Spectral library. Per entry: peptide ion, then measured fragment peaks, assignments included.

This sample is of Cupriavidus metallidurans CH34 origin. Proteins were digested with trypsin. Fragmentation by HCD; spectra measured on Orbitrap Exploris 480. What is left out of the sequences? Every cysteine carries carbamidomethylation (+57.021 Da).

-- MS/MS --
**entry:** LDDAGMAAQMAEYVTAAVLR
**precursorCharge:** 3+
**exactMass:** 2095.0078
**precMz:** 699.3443
Peak m/z  INTENSITY  label
152.056  51
154.284  8
173.091  13  int(TA)
173.128  9
175.119  24  y1
183.148  16
197.127  10
197.367  7
201.087  13  int(AE)
201.124  20  a2
229.119  10  b2
235.143  10
242.151  9  int(AAV)
244.093  12  int(DAG)
263.137  12
271.141  12  int(AAQ)
288.206  10  y2
330.059  10
358.175  9
387.271  11  y3
423.933  9
458.308  26  y4
503.214  10
529.347  36  y5
566.250  20
630.391  100  y6
637.289  12
674.285  14  b7
729.458  42  y7
813.901  8
873.378  13  b9
892.524  33  y8
1021.563  27  y9
1092.610  29  y10
1664.926  9
Confidence: confident, 99%

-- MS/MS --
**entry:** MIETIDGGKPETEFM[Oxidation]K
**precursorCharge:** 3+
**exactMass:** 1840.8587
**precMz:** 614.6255
Peak m/z  INTENSITY  label
160.010  3
172.115  35
175.119  13
185.091  5
186.087  10
186.124  9
187.145  14
197.128  3
198.369  3
203.102  4
207.113  9
213.087  11
215.139  7
217.110  5
217.137  100  a2
230.149  4  y2-CH4SO
231.098  5
233.093  3
235.108  11
243.135  5
245.132  18  b2
263.103  4
279.099  3
294.148  9  y2
321.159  3
326.172  6  int(IET-H2O)
344.183  3  int(IET)
350.141  3
358.171  4  int(DGGK)
360.198  17
385.215  6
395.193  3
441.213  7  y3
449.211  4  y7²⁺
457.206  4  b4-H2O
475.224  9  b4
538.773  3
570.283  3  y10²⁺
574.295  6
589.289  9
595.787  7
645.332  11
652.342  3
671.314  5  y5
684.327  5  y12²⁺
685.316  3  b6-H2O
688.791  6
689.297  10
746.304  4
746.807  16
767.379  4  y14-CH4SO²⁺
767.870  4
782.389  8
790.375  4  y14-H2O²⁺
798.191  3
799.369  5  y14²⁺
815.377  4
828.344  5
828.836  6
833.400  25  y7-CH4SO
897.400  21  y7
1025.476  3
1075.546  4  y10-CH4SO
1133.436  3
1139.535  5  y10
1158.489  4
1190.567  8  y11-CH4SO
1191.555  4
1230.498  3
1254.563  4  y11
1255.575  5  b12-NH3
1874.668  3
Confidence: confident, 99%

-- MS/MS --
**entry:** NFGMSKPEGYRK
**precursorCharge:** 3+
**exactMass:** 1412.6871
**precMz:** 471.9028
Peak m/z  INTENSITY  label
147.113  11  y1
155.082  6
157.060  3
157.133  6
158.092  4
159.092  4
161.075  6  int(GM-CO)
169.097  6
169.134  6
171.113  4
172.076  7
175.087  17
175.119  20
185.165  17
186.123  5
189.068  4  int(GM)
191.084  4
197.129  4
198.125  8  int(SK-H2O)
205.098  4  int(FG)
213.159  4
215.082  13
216.135  35  int(SK)
217.097  16
226.119  3
234.123  48  a2
243.076  9
245.091  5  b2-NH3
254.152  3
255.146  5
257.299  3
262.116  7  b2
272.171  12
285.085  7
297.117  3
311.152  4
342.232  3
344.171  4
368.172  3
375.201  19  y6²⁺
395.201  5
417.855  5
429.227  4
437.217  6
439.248  8  y7²⁺
442.209  3
453.242  3
460.554  8
482.764  10  y8²⁺
512.748  10
523.298  18  y4
526.598  4
530.266  11
538.269  3
548.286  6  y9²⁺
548.785  6  y9²⁺ isotope
567.797  6
576.794  23  y10²⁺
586.267  5
598.307  6
599.807  3
603.294  4
621.298  18
641.330  3  y11-H2O²⁺
652.341  7  y5
688.343  7
731.385  3  y6-H2O
732.372  8  y6-NH3
745.375  3
749.393  100  y6
877.481  6  y7
964.517  10  y8
Confidence: confident, 99%

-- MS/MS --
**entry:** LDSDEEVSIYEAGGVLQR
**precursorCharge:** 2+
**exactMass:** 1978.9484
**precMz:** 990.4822
Peak m/z  INTENSITY  label
175.119  15  y1
178.135  4
201.124  4  a2
203.066  9  int(DS)
223.156  25
229.118  13  b2
245.075  8  int(DE)
251.149  24
259.092  13  int(EE)
275.171  9
286.152  6  y2-NH3
298.139  6  b3-H2O
300.085  4  int(DSD-H2O)
313.142  4
318.091  5  int(DSD)
332.109  8  int(SDE)
358.159  6  int(EEV)
374.119  11  int(DEE)
388.255  6
416.262  9  y3
431.178  7  b4
447.136  8  int(DSDE)
451.179  4
461.153  8  int(SDEE)
473.193  5
542.214  7  b5-H2O
558.167  5
560.223  5  b5
576.178  13
603.347  6
605.343  5
629.374  15  y6
662.310  4
666.343  4
689.266  6  b6
700.412  30  y7
722.423  10
788.424  6
789.438  5
829.458  26  y8
835.493  5
857.349  5  b8-H2O
901.510  5
981.510  5
992.515  81  y9
1016.543  6
1105.596  25  y10
1145.595  4
1192.633  100  y11
1258.673  8
1291.703  31  y12
1292.688  21
1356.746  4
1357.767  5
1420.730  12  y13
1549.782  4  y14
1729.965  11
1730.942  6
Confidence: confident, 99%

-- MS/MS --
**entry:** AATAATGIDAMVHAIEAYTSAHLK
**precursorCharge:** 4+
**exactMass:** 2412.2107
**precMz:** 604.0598
Peak m/z  INTENSITY  label
169.098  10
171.113  14  int(GI)
173.092  100  int(AT)
175.119  7
183.147  6
198.124  10
199.108  19
200.103  8
201.088  10  int(EA)
201.123  12
209.103  16  int(HA)
212.103  11
214.118  7
221.506  5
226.118  71  b3-H2O
244.129  57  b3
244.159  10
249.160  13
251.150  15  int(HL)
254.112  7
254.149  6
260.198  16  y2
269.161  16  y5-H2O²⁺
277.154  8
278.165  7  y5²⁺
280.966  6
286.139  7  int(GID)
296.135  13  int(SAH)
297.157  44  b4-H2O
301.150  8  int(AATG)
308.172  7  int(VHA)
315.167  10  b4
318.111  13  int(DAM)
322.189  7  int(HAI)
327.170  7
328.690  8  y6²⁺
340.199  6
343.234  13
357.174  6  int(GIDA)
368.187  11  b5-H2O
387.187  5  int(TGID)
397.188  13
397.256  25  y3
409.222  8  int(SAHL)
413.210  6
439.211  11  int(AMVH)
451.231  8  int(HAIE)
468.292  16  y4
482.258  7
488.212  6
492.254  8
510.255  19  y9²⁺
526.263  18  b7-H2O
554.241  17
555.325  50  y5
561.265  7
596.785  6  b13-H2O²⁺
597.288  7  b13-H2O²⁺ isotope
605.800  6  b13²⁺
625.275  20
632.309  16  b14-H2O²⁺
656.372  60  y6
668.400  9
670.855  36  y12²⁺
720.390  12  y13²⁺
724.355  8
738.361  10
749.335  8
753.378  11  b16-H2O²⁺
795.398  12
819.439  24  y7
821.426  19  y15²⁺
825.390  12
867.393  12
870.433  9  b18-H2O²⁺
873.416  9
878.940  46  y16²⁺
890.473  23  y8
896.427  9
908.453  8
935.973  7
938.431  8
944.438  10
963.985  21  y18²⁺
1019.506  41  y9
1108.545  10
1132.599  36  y10
1203.633  40  y11
1340.700  31  y12
1342.685  12
1440.779  10
1587.112  7
1926.541  7
Confidence: confident, 99%